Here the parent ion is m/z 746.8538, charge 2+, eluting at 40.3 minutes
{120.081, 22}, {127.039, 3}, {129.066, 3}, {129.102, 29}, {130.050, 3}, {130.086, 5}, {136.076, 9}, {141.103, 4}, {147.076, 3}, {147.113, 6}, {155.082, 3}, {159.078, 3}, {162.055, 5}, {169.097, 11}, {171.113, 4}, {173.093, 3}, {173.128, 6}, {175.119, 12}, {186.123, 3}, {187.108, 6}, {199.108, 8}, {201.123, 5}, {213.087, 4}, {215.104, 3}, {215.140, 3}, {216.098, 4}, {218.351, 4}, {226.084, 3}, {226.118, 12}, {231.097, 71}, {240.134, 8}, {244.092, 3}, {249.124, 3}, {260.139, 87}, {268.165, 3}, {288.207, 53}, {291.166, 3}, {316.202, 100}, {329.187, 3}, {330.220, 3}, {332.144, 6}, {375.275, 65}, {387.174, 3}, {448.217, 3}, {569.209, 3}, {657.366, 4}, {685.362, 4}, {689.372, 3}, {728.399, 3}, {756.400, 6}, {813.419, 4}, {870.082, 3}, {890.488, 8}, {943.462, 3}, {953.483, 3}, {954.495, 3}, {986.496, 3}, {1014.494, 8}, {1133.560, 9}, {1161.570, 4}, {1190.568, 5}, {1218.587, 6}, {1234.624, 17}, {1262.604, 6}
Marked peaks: 231.097 -> y(2), 332.144 -> y(3), 173.093 -> b(2), 329.187 -> b(3), 685.362 -> b(6), 756.400 -> b(7), 813.419 -> b(8), 1014.494 -> b(11), 1161.570 -> b(12), 1262.604 -> b(13), 213.087 -> y(2)-H2O, 155.082 -> b(2)-H2O, 657.366 -> a(6), 728.399 -> a(7), 986.496 -> a(11), 1133.560 -> a(12), 216.098 -> AGS internal, 120.081 -> imm. F
Peptide: TARENLAGSGGFTPD 0.99
Formula: C62H97N19O24; Theoretical neutral mass: 1491.6954 Da; Intensity explained: 23%; Cleavages seen: 8 of 14; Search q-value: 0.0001; Measured neutral mass: 1491.693 Da; Termini: one end was not made by the enzyme

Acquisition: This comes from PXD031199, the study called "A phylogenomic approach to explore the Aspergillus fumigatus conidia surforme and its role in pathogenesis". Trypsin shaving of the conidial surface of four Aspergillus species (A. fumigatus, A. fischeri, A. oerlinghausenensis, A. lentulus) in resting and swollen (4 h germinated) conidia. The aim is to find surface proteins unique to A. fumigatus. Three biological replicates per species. Recorded for this sample: material: conidial surface peptides (trypsin shaving); medium: potato dextrose agar. The protease here was trypsin. Instrument: Q Exactive HF.